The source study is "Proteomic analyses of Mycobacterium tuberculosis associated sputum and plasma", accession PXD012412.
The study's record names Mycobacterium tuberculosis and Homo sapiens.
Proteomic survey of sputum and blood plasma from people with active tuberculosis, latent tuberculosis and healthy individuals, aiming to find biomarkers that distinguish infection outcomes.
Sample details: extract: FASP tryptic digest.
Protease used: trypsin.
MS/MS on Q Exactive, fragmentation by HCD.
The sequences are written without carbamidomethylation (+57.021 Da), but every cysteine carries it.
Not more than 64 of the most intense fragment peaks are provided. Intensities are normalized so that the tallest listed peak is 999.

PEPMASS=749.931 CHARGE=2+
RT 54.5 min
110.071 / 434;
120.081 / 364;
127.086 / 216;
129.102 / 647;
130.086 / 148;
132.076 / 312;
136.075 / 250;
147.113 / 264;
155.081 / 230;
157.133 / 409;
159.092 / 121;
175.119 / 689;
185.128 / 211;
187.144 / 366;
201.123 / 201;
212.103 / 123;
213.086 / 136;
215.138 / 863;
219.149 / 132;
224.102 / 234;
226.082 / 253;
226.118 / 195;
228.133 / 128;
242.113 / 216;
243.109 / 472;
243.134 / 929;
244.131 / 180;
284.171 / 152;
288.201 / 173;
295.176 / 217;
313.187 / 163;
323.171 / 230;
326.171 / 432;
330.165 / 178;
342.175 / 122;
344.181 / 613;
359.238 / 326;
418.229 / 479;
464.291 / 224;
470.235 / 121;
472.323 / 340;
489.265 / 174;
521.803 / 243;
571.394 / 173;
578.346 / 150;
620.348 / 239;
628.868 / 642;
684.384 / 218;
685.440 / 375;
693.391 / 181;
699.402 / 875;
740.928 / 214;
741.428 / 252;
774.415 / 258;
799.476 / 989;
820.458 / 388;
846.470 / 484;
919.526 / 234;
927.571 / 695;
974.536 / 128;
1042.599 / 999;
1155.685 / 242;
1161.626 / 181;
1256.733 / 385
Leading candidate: LETLDKNNVLAIR [0.99]
Formula: C65H115N19O21
Calculated mass: 1497.8515 Da
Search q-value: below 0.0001
Protein match: Olfactomedin-4 (OLFM4, Q6UX06)
Residues: 201-213
Neutral mass: 1497.847 Da
Fragment matches: 175.12 y1; 288.20 y2; 359.24 y3; 472.32 y4; 571.39 y5; 685.44 y6; 799.48 y7; 927.57 y8; 464.29 y8^2; 1042.60 y9; 521.80 y9^2; 1155.69 y10; 578.35 y10^2; 1256.73 y11; 628.87 y11^2; 693.39 y12^2; 243.13 b2; 344.18 b3; 684.38 y12-18^2; 326.17 b3-18; 215.14 a2; 740.93 p-18^2; 157.13 internal LA-28; 185.13 internal LA; 244.13 internal DK; 330.17 internal TLD; 741.43 p-18^2 13C